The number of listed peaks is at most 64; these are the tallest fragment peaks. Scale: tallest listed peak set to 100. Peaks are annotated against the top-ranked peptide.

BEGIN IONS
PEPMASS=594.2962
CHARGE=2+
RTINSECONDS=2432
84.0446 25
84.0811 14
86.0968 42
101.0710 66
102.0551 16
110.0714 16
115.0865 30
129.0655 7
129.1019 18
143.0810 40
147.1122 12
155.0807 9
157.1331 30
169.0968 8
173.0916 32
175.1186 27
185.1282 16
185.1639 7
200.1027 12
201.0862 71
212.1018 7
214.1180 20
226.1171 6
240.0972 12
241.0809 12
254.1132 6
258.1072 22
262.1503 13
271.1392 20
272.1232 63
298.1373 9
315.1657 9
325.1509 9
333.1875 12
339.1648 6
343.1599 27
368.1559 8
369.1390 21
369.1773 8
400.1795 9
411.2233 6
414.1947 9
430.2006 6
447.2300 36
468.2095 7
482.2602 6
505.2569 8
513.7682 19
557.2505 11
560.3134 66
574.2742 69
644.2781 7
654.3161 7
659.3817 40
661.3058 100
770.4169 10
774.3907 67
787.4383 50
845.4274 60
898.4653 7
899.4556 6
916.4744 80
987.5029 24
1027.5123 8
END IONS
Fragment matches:
175.1186  y(1)
574.2742  y(4)
661.3058  y(5)
774.3907  y(6)
845.4274  y(7)
987.5029  y(9)
201.0862  b(2)
272.1232  b(3)
343.1599  b(4)
414.1947  b(5)
557.2505  y(4)-NH3
644.2781  y(5)-NH3
254.1132  b(3)-H2O
325.1509  b(4)-H2O
173.0916  a(2)
315.1657  a(4)
115.0865  internal AA-CO
143.0810  internal AA
157.1331  internal AL-CO
185.1282  internal AL
214.1180  internal AAA
226.1171  internal PQ
84.0446  imm(E-H2O)
86.0968  imm(L/I)
101.0710  imm(Q)
102.0551  imm(E)
Putative peptide: AEAAALSPQC(pam)R
Certainty: 70%
Other contenders: none found
Precursor neutral mass: 1186.578 Da

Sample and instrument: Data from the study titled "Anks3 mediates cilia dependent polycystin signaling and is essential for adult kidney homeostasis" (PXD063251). Sample: Mus musculus. Peptides were generated by digestion with trypsin. The instrument used was Q Exactive Plus.